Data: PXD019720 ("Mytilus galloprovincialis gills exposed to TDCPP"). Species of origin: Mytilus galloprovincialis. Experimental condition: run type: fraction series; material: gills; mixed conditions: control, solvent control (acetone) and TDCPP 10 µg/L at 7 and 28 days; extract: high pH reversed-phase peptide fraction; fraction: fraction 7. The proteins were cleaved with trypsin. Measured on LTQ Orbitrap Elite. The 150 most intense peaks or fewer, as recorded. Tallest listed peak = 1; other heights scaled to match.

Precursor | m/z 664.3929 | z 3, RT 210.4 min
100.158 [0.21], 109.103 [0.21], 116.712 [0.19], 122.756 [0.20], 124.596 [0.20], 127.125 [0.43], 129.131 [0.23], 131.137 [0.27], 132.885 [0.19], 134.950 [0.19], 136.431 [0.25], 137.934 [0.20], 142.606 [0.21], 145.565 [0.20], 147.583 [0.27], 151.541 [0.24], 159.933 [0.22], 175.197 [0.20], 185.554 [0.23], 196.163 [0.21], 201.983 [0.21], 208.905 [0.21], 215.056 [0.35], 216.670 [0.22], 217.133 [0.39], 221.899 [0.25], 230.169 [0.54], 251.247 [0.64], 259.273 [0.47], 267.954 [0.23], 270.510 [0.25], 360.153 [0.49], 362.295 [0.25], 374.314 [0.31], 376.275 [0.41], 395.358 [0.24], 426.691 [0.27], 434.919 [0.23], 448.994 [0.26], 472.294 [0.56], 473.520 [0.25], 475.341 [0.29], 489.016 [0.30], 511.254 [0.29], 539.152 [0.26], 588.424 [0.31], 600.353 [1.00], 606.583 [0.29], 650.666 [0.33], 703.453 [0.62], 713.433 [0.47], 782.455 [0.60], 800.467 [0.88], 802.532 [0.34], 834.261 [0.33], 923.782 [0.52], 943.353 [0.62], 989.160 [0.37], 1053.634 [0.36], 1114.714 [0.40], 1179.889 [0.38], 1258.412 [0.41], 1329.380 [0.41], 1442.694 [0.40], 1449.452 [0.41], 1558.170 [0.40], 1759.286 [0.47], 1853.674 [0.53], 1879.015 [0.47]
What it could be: {"(tmt)-IEQISPFPFDLVK(tmt)": 0.99}
Mods: a TMT 6/10/11-plex tag on the N-terminus and a TMT 6/10/11-plex tag on K13 | Elemental formula: C90[13C]8H153N17[15N]2O24 | Calculated monoisotopic mass: 1990.1545 Da | Precursor error: +1.2 ppm | Protein's organism: Mytilus galloprovincialis | Residues whose order the peaks leave open: I1-E2, P6-F9
Fragment annotation:
600.35: b3
800.47: b5
703.45: y4
782.46: b5-H2O
472.29: b2
230.17: whole tag
360.15: int(PFD)
713.43: b4
127.13: reporter ion
376.28: y1
588.42: y3
475.34: y2
131.14: reporter ion
129.13: reporter ion